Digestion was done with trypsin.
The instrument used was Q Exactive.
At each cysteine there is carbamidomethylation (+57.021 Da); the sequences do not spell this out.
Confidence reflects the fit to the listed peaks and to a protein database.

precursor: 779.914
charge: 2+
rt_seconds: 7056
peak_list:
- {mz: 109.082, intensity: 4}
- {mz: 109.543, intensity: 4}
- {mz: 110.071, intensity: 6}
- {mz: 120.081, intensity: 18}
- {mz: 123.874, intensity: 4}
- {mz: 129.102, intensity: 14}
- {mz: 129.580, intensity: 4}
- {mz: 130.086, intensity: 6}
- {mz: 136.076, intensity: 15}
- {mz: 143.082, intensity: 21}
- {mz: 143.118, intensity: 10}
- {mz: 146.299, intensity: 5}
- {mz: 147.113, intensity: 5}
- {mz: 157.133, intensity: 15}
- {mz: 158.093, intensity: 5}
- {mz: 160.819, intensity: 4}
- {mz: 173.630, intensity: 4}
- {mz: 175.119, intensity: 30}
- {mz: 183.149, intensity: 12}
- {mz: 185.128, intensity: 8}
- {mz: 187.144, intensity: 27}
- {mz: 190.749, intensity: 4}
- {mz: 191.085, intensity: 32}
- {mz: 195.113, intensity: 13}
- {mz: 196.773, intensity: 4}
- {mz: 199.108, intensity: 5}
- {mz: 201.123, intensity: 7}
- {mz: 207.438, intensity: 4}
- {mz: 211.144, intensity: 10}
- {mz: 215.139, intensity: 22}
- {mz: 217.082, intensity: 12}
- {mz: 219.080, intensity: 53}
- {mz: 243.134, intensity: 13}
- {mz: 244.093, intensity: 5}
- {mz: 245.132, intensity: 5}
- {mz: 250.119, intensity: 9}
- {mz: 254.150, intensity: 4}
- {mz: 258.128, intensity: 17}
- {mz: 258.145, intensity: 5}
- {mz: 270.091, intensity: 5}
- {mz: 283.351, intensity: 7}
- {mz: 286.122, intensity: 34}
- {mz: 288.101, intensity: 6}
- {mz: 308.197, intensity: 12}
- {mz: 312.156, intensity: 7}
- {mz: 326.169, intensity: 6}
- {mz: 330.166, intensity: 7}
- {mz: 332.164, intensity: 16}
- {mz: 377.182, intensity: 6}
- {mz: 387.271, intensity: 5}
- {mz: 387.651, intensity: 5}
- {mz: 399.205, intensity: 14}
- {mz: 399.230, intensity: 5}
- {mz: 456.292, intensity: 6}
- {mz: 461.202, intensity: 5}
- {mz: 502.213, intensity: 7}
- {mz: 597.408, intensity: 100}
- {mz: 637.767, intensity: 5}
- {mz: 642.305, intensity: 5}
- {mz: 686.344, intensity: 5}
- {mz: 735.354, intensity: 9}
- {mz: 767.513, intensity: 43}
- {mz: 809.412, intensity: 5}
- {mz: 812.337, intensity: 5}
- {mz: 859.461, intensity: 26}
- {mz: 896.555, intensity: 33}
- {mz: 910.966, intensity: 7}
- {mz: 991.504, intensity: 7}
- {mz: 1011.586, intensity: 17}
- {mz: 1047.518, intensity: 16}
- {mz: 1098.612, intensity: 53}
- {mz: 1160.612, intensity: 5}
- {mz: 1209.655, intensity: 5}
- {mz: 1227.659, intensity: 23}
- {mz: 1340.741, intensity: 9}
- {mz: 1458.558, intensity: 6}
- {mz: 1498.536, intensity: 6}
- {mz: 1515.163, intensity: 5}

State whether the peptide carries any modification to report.
The answer is no.

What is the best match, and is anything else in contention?
SMLESDEGIPLLVR
Confidence: secure, 99%
Alternative assignments: -

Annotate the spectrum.
597.408 -> y5, 219.080 -> b2, 1098.612 -> y10, 767.513 -> y7, 896.555 -> y8, 191.085 -> a2, 175.119 -> y1, 1227.659 -> y11, 215.139 -> internal LE-CO, 1011.586 -> y9, 332.164 -> b3, 243.134 -> internal LE, 183.149 -> internal IP-CO, 217.082 -> internal ES, 211.144 -> internal IP, 1340.741 -> y12, 330.166 -> internal LES, 312.156 -> internal LES-H2O, 387.271 -> y3, 245.132 -> internal ML, 158.093 -> y1-NH3, 1209.655 -> y11-H2O, 461.202 -> b4

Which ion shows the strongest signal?
m/z: 597.408 | Ion: y5 | Description: the last 5 residues (PLLVR), charge 1+

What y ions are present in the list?
y1, y3, y5, y7, y8, y9, y10, y11 and y12.

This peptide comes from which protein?
Diaphanous related formin 1 (A0A8C4I047), residues 188 to 201 (shared; other genes: 8).

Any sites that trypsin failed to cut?
None.